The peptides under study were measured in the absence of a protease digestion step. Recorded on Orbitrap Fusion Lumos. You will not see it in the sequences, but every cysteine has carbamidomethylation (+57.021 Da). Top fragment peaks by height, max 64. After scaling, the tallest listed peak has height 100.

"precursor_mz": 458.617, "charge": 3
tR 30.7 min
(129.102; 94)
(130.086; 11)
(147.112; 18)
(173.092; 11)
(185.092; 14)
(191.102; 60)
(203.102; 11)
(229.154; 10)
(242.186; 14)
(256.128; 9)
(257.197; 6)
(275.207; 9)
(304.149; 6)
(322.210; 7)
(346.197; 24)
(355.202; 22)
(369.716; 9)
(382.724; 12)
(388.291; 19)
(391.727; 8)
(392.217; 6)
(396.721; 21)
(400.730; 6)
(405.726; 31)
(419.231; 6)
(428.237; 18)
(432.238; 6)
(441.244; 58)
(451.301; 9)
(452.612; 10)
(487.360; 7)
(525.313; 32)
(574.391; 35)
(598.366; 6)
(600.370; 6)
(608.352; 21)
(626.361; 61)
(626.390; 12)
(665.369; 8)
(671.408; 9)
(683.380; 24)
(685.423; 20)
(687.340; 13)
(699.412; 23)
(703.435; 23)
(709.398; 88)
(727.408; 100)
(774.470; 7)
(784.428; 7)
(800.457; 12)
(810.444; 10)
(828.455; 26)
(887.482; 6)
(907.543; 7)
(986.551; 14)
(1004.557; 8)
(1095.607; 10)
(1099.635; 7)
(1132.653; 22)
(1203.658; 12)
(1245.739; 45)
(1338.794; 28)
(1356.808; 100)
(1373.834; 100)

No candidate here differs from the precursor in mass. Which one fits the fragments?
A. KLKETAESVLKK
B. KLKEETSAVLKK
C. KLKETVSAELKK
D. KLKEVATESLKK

A (KLKETAESVLKK). b and y ions with a match: 18 for A, 11 for B, 11 for C and 9 for D.

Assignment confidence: almost certain
Fragment annotation:
| m/z | ion |
|---|---|
| 129.10 | y1-H2O |
| 130.09 | y1-NH3 |
| 147.11 | y1 |
| 242.19 | b2 |
| 257.20 | y2-H2O |
| 275.21 | y2 |
| 388.29 | y3 |
| 391.73 | b7-H2O++ |
| 392.22 | b7-NH3++ |
| 400.73 | b7++ |
| 452.61 | p-H2O+++ |
| 487.36 | y4 |
| 574.39 | y5 |
| 600.37 | b5 |
| 671.41 | b6 |
| 685.42 | y6-H2O |
| 703.44 | y6 |
| 774.47 | y7 |
| 800.46 | b7 |
| 887.48 | b8 |
| 986.55 | b9 |
| 1004.56 | y9 |
| 1099.64 | b10 |
| 1132.65 | y10 |
| 1245.74 | y11 |
| 1373.83 | p |